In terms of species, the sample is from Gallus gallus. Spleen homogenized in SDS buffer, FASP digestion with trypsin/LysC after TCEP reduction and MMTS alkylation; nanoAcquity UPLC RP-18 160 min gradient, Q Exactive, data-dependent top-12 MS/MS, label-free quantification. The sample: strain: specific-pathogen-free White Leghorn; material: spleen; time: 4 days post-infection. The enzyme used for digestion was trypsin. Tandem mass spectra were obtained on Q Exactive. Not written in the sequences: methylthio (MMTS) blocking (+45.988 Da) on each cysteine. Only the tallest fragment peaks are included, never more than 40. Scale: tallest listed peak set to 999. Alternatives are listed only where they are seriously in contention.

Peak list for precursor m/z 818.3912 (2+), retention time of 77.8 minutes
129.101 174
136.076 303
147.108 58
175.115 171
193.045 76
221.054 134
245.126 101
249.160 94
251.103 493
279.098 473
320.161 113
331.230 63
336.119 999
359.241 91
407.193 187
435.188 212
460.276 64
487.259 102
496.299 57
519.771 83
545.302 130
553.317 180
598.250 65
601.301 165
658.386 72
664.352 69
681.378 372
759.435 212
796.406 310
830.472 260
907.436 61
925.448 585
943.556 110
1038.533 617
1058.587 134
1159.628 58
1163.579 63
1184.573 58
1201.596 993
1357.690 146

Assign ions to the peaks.
136.076 imm(Y) | 251.103 a2 | 279.098 b2 | 320.161 int. YGV | 336.119 b3 | 359.241 y3 | 407.193 a4 | 435.188 b4 | 496.299 y4 | 519.771 y9^2 | 553.317 y5 | 598.250 b5 | 601.301 y10^2 | 664.352 y6-NH3 | 681.378 y6 | 796.406 y7 | 907.436 y8-H2O | 925.448 y8 | 1038.533 y9 | 1184.573 y10-NH3 | 1201.596 y10 | 1357.690 y12

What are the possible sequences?
DYGVYLEDQGHALR
How sure: secure